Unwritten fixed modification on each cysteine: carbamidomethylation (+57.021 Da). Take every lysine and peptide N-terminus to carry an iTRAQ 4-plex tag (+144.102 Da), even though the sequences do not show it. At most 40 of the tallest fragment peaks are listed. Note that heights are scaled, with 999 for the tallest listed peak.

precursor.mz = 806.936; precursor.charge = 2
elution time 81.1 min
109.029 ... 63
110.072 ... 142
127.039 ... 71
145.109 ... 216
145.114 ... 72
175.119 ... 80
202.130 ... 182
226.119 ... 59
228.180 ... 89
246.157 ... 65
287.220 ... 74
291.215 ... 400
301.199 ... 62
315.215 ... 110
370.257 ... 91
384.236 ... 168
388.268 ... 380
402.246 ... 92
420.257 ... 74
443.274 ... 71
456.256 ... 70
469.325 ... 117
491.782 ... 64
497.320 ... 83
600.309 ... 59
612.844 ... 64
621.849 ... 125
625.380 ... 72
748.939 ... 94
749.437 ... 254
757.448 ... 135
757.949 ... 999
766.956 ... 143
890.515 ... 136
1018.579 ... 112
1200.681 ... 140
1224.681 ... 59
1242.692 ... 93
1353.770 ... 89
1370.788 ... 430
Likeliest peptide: GLS(ph)LQSNRIEK, 99%
Explained intensity: 52%
Backbone bonds with an ion: 7 of 10
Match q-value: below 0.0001
Source protein: Fasciculation and elongation protein zeta-1 (Fez1, Q8K0X8)
Residues: 296-306
Protein's organism: Mus musculus
Precursor neutral mass: 1611.857 Da
Matched peaks: 757.949 prec-H3PO4++; 291.215 y1; 145.109 intact tag; 202.130 b1; 384.236 b3-H3PO4; 1200.681 y9-H3PO4; 890.515 y6; 1018.579 y7; 315.215 b2; 402.246 y5++; 497.320 b4-H3PO4; 420.257 y2; 287.220 a2; 625.380 b5-H3PO4; 612.844 b10-H3PO4++; 491.782 b8-H3PO4++; 1224.681 b10-H3PO4

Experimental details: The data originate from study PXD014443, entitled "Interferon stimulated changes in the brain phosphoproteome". The sample was taken from Mus musculus. Sample details: material: primary astrocytes; extract: singly phosphorylated peptides; fraction: 2. Digest: trypsin. Note that the instrument was Q Exactive.